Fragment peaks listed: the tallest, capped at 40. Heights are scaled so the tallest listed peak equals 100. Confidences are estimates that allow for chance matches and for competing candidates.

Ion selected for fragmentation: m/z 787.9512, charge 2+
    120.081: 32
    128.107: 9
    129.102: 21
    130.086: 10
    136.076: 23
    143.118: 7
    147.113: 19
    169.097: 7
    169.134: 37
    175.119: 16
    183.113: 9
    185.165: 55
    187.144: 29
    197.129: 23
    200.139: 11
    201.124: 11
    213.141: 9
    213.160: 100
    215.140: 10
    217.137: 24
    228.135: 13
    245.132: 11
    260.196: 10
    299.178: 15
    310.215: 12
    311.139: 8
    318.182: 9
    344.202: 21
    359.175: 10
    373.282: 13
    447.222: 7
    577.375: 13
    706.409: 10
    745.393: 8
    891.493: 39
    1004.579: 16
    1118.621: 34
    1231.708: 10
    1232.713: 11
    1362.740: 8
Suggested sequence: VLMINLGQEGFLIK (99%)
Elemental formula: C73H123N17O19S
Monoisotopic mass: 1573.8902 Da
Precursor mass error: -1.5 ppm
Explained intensity: 69%
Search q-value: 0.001
Neutral mass: 1573.888 Da
Fragment matches:
- 120.081: F immonium
- 129.102: y1-H2O
- 130.086: y1-NH3
- 147.113: y1
- 185.165: a2
- 200.139: int(IN-CO)
- 213.160: b2
- 217.137: int(LM-CO)
- 228.135: int(IN)
- 245.132: int(LM)
- 260.196: y2
- 318.182: int(GFL)
- 344.202: b3
- 359.175: int(MIN)
- 373.282: y3
- 447.222: int(EGFL)
- 577.375: y5
- 706.409: y6
- 891.493: y8
- 1004.579: y9
- 1118.621: y10
- 1231.708: y11
- 1232.713: y11+i
- 1362.740: y12

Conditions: A chain-elongating enrichment culture dominated by Clostridium kluyveri was grown in batch bioreactors with ethanol as the only substrate (or with added acetate or butyrate) to test whether the catabolic stoichiometry shifts, for example to direct ethanol-to-hexanoate conversion. Whole-cell shotgun proteomics compared biomass from the inoculum with samples taken at the start of later metabolic phases of the ethanol-only batch, each injected in technical replicate. Conditions of this sample: organism: Clostridium kluyveri-dominated enrichment culture; material: cell pellet; medium: mineral medium. The proteins had been digested by trypsin. Acquisition details: instrument Q Exactive, fragmentation HCD.